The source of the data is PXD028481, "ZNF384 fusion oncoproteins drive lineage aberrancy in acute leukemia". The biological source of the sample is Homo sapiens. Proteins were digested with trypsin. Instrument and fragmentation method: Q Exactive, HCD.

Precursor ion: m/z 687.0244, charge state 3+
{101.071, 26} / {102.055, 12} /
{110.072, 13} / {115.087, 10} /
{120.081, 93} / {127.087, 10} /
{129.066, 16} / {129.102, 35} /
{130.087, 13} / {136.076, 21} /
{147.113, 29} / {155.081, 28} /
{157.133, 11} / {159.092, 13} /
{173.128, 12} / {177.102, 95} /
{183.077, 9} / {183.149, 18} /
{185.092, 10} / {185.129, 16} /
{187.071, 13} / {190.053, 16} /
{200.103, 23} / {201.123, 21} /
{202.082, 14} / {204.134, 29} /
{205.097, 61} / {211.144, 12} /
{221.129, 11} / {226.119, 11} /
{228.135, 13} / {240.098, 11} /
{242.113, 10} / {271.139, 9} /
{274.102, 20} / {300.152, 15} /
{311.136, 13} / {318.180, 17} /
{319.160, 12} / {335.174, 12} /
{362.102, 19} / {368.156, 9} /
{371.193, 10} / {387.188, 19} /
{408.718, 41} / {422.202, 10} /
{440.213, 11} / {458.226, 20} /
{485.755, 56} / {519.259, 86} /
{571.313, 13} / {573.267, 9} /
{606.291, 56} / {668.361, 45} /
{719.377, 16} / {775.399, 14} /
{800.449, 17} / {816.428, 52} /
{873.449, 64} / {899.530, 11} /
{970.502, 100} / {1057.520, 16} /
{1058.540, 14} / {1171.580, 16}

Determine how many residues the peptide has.
Residues: 21.

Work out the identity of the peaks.
147.11 -> y1 +K; 335.17 -> y3 +GM; 422.20 -> y4 +S; 519.26 -> y5 +P; 606.29 -> y6 +S; 719.38 -> y7 +L; 816.43 -> y8 +P; 408.72 -> y8 2+; 873.45 -> y9 +G; 970.50 -> y10 +P; 485.76 -> y10 2+; 1171.58 -> y12 +NS; 205.10 -> b2 +GF; 318.18 -> b3 +L; 775.40 -> b8; 129.10 -> y1-H2O; 130.09 -> y1-NH3; 573.27 -> b6-H2O; 177.10 -> a2; 127.09 -> internal PG-CO; 155.08 -> internal PG; 157.13 -> internal LA-CO; 173.13 -> internal LS-CO; 183.15 -> internal PL-CO; 185.09 -> internal SP; 185.13 -> internal LA; 187.07 -> internal GE; 201.12 -> internal LS; 202.08 -> internal NS; 211.14 -> internal PL; 228.14 -> internal LN; 242.11 -> internal SPG; 274.10 -> internal SGE; 371.19 -> internal GELA; 387.19 -> internal LSGE; 102.06 -> imm(E); 120.08 -> imm(F)

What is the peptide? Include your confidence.
GFLSGELALNSPGPLSPSGMK (prob. 0.99)

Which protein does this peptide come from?
Transcription factor E2-alpha (TCF3, P15923), residues 124 to 144.

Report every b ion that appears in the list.
b2, b3 and b8.

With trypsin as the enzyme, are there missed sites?
There are none.

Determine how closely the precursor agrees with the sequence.
Using the theoretical m/z of 687.0225, one obtains an error of +2.8 ppm.